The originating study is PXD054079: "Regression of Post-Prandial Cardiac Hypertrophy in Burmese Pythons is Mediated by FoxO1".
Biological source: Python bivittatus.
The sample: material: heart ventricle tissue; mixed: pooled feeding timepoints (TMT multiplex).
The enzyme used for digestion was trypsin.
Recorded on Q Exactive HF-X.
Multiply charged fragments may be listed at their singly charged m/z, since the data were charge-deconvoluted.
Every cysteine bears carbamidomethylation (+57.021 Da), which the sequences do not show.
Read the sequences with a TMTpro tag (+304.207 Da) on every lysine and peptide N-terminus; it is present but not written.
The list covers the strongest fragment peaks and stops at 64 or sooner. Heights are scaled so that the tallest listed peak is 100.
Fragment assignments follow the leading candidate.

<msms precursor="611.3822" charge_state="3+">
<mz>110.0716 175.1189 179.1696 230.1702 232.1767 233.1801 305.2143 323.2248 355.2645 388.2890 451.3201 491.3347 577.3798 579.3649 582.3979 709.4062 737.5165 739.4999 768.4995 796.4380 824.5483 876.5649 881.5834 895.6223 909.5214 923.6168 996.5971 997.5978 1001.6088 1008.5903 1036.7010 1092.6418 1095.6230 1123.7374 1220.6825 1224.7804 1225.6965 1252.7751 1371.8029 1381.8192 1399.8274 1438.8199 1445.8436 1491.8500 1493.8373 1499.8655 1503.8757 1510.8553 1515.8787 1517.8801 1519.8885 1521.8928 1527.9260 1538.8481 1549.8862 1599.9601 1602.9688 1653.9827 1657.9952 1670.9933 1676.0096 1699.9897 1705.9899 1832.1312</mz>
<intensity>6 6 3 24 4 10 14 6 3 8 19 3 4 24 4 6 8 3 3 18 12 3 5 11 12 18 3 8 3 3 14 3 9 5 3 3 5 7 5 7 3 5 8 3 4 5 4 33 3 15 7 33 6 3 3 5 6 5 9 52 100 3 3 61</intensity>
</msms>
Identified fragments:
ion	m/z
y1	451.3201
y3	709.4062
y4	796.4380
y5	909.5214
y6	1008.5903
y7	1095.6230
b1	737.5165
b2	824.5483
b3	923.6168
b4	1036.7010
b5	1123.7374
b6	1252.7751
b7	1381.8192
a3	895.6223
a6	1224.7804
p	1832.1312
cleaved tag	305.2143
Assignment: KSVLSEEK (99%)
PTMs: only the fixed ones
Molecular formula: C63[13C]21H145N13[15N]6O24
Calculated mass: 1831.1236 Da
Source protein: Myomesin-1-like (LOC103061972, A0A9F2QWU4)
Residues: 148-155
Stretches of unproven order: none